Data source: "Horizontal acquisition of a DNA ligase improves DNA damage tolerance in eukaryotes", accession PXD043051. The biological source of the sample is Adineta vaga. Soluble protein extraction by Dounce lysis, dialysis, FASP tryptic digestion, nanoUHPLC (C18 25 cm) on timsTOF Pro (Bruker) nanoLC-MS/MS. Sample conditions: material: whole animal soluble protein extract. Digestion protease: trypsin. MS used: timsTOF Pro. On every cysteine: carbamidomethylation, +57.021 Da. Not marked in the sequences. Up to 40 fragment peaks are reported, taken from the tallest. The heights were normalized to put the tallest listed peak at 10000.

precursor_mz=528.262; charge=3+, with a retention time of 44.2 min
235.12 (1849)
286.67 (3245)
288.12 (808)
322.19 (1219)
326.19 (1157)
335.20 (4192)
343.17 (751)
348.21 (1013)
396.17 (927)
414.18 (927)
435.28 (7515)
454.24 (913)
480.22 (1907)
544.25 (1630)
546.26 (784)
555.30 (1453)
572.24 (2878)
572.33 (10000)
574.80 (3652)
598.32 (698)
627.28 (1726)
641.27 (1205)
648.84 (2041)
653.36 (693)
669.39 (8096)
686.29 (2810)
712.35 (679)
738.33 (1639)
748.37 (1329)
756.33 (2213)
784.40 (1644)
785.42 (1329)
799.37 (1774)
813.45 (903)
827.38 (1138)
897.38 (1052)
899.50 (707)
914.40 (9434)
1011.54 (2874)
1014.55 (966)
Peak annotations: y4^2 286.67; b3 288.12; y2 322.19; y5^2 335.20; int(PHL) 348.21; int(EFH-H2O) 396.17; int(EFH) 414.18; y3 435.28; int(HNID) 480.22; a5 544.25; y4-NH3 555.30; b5 572.24; y4 572.33; y9^2 574.80; y5 669.39; b6 686.29; y12^2 748.37; y6 784.40; b7 799.37; b8-NH3 897.38; b8 914.40; y8 1011.54
Candidates, best first:
  SAEFHNIDPHLFR 0.99
Chemical formula: C72H103N21O20
Theoretical neutral mass: 1581.7688 Da
Matched intensity: 77%
Backbone bonds with an ion: 10 of 12
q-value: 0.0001
Protein match: Vacuolar protein-sorting-associated protein 25 (BJG266_LOCUS16441, A0A814HJR1)
Protein positions: 140-152
Precursor neutral mass: 1581.764 Da
Order taken from the database: A2-E3, F12-R13